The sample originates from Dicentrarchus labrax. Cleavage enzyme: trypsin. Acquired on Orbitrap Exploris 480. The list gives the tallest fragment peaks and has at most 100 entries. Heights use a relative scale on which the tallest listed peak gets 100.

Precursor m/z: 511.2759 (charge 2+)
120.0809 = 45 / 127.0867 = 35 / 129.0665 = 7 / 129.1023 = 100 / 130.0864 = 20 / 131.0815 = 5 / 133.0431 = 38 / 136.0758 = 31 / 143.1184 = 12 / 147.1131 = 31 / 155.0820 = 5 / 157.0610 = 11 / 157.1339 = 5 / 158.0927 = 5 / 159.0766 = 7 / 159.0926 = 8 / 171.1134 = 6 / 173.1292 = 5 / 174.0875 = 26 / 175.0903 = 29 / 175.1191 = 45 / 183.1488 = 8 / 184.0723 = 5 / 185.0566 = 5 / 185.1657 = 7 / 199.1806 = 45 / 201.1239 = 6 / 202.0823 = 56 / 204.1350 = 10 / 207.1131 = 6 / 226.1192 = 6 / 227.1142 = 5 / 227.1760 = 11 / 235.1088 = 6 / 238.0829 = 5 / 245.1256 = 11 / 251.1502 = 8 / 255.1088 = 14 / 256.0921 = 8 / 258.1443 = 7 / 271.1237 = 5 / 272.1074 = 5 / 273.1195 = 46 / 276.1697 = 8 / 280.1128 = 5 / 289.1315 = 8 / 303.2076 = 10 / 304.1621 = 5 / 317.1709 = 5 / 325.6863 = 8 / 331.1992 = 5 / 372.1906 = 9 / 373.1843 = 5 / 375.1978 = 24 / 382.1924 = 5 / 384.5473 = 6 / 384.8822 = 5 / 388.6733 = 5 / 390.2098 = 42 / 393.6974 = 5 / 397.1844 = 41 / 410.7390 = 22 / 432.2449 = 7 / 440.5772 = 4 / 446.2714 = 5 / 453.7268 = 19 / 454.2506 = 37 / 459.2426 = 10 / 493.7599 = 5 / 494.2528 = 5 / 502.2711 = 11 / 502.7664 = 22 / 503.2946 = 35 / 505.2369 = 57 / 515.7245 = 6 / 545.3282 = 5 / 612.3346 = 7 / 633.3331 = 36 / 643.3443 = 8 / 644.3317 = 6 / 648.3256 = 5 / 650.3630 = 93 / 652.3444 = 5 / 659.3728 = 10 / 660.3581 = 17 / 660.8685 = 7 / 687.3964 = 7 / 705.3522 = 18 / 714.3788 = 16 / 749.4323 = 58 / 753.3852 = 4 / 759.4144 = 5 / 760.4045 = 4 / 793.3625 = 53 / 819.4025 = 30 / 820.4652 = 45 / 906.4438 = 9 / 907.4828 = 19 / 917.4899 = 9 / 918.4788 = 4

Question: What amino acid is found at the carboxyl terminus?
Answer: R, that is, arginine.

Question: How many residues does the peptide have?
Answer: The peptide has 9 residues.

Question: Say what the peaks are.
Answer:
175.1191 y1
304.1621 y2
375.1978 y3
503.2946 y4
650.3630 y5
325.6863 y5²⁺
749.4323 y6
820.4652 y7
410.7390 y7²⁺
454.2506 y8²⁺
202.0823 b2
273.1195 b3
372.1906 b4
158.0927 y1-NH3
633.3331 y5-NH3
317.1709 y5-NH3²⁺
184.0723 b2-H2O
185.0566 b2-NH3
255.1088 b3-H2O
256.0921 b3-NH3
174.0875 a2
245.1256 a3
502.2711 prec-H2O²⁺
502.7664 prec-NH3²⁺
131.0815 internal SA-CO
143.1184 internal AV-CO
159.0766 internal SA
171.1134 internal AV
258.1443 internal SAV
276.1697 internal FK
120.0809 Imm-F

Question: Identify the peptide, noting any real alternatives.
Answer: NSAVFKAER
Estimated probability: 0.99

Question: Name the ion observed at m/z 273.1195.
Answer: The annotation at m/z 273.1195 is b3, which stands for the first 3 residues (NSA), charge 1+.

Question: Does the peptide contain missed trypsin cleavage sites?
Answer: 1, located after K6.

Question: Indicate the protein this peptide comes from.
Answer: Uncharacterized protein (LOC127362983, A0A8C4DQW5), residues 46 to 54.

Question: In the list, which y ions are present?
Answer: y1, y2, y3, y4, y5, y6, y7 and y8.